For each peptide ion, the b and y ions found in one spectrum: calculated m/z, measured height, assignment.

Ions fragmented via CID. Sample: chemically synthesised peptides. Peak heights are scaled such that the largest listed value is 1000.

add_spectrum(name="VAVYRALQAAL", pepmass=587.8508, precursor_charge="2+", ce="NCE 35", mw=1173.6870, peaks=[
    (203.139,20,"y2"),
    (274.176,30,"y3"),
    (402.235,70,"y4"),
    (451.266,30,"b8²⁺"),
    (486.785,320,"b9²⁺"),
    (502.798,30,"y9²⁺"),
    (515.319,20,"y5"),
    (522.303,1000,"b10²⁺"),
    (538.317,20,"y10²⁺"),
    (660.383,20,"b6"),
    (742.457,50,"y7"),
    (773.467,140,"b7"),
    (901.525,150,"b8"),
    (905.520,30,"y8"),
    (972.562,80,"b9"),
    (1004.589,20,"y9"),
    (1043.600,30,"b10")
])

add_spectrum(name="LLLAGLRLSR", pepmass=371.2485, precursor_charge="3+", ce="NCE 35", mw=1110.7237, peaks=[
    (227.175,150,"b2"),
    (340.259,20,"b3"),
    (351.224,30,"y6²⁺"),
    (386.743,60,"y7²⁺"),
    (443.285,1000,"y8²⁺"),
    (499.827,90,"y9²⁺")
])

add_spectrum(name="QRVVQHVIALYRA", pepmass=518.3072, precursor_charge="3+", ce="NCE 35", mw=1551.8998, peaks=[
    (205.113,10,"y3²⁺"),
    (297.174,10,"y5²⁺"),
    (306.185,20,"b5²⁺"),
    (353.716,10,"y6²⁺"),
    (374.714,620,"b6²⁺"),
    (403.250,20,"y7²⁺"),
    (409.219,70,"y3"),
    (424.248,810,"b7²⁺"),
    (471.780,90,"y8²⁺"),
    (480.791,330,"b8²⁺"),
    (483.304,90,"b4"),
    (522.303,40,"y4"),
    (572.851,40,"b10²⁺"),
    (585.343,10,"y10²⁺"),
    (593.341,420,"y5"),
    (611.362,250,"b5"),
    (634.877,20,"y11²⁺"),
    (654.383,30,"b11²⁺"),
    (706.425,1000,"y6"),
    (732.433,80,"b12²⁺"),
    (748.421,170,"b6"),
    (805.493,140,"y7"),
    (847.490,20,"b7"),
    (942.552,10,"y8")
])

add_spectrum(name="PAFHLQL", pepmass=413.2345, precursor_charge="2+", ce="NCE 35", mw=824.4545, peaks=[
    (132.102,30,"y1"),
    (169.097,30,"b2"),
    (260.160,50,"y2"),
    (283.658,30,"b5²⁺"),
    (347.687,1000,"b6²⁺"),
    (373.245,50,"y3"),
    (453.224,90,"b4"),
    (566.309,150,"b5"),
    (657.372,80,"y5"),
    (694.367,100,"b6"),
    (728.409,40,"y6")
])

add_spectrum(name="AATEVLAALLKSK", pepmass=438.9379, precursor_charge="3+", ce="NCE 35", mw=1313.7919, peaks=[
    (143.081,79,"b2"),
    (294.708,53,"y5²⁺"),
    (330.226,26,"y6²⁺"),
    (362.240,26,"y3"),
    (365.745,53,"y7²⁺"),
    (422.287,105,"y8²⁺"),
    (472.240,184,"b5"),
    (475.324,79,"y4"),
    (536.342,211,"y10²⁺"),
    (586.866,1000,"y11²⁺"),
    (622.385,132,"y12²⁺")
])

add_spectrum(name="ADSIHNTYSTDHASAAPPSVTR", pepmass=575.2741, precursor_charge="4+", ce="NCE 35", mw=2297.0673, peaks=[
    (280.164,10,"y5²⁺"),
    (319.648,190,"b6²⁺"),
    (328.690,190,"y6²⁺"),
    (451.704,10,"b8²⁺"),
    (462.267,20,"y4"),
    (524.246,30,"b5"),
    (548.241,120,"b16³⁺"),
    (559.320,130,"y5"),
    (612.943,10,"b18³⁺"),
    (638.289,50,"b6"),
    (656.373,30,"y6"),
    (698.844,30,"y14²⁺"),
    (704.675,20,"y20³⁺"),
    (786.340,120,"b15²⁺"),
    (821.858,1000,"b16²⁺"),
    (870.385,10,"b17²⁺")
])